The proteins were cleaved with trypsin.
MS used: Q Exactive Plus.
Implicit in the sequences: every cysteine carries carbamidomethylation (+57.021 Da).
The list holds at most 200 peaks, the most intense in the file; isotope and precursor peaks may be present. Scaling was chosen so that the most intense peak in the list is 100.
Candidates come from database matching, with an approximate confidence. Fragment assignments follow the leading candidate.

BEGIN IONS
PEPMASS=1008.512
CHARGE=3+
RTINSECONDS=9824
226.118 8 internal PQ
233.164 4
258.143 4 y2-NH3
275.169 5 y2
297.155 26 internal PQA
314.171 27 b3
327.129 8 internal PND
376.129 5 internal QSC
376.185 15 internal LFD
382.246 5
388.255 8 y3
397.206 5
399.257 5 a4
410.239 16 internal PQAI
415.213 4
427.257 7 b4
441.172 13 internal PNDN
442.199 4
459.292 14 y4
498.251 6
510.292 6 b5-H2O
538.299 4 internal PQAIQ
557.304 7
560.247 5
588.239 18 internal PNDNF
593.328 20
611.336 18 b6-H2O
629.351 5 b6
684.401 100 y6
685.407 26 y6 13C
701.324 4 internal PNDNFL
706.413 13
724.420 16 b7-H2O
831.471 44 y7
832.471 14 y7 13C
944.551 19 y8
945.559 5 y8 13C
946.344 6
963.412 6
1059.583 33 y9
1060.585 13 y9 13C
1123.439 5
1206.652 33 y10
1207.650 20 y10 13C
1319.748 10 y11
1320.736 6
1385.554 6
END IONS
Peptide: LAELTTIQSCPNDNFLFDIFPQAIQK [0.90]
Mods: only the fixed ones
Chemical formula: C137H211N33O42S
Share of listed intensity explained: 84%
Cleavages seen: 12 of 25
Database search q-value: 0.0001
From protein: Rhoptry-associated protein 1 (PBANKA_1032100, A0A509ALK9)
Protein's organism: Plasmodium berghei
Observed mass: 3022.514 Da
Order not fixed by the main ion series: L1-E3, I7-F15, P21-Q22, Q25-K26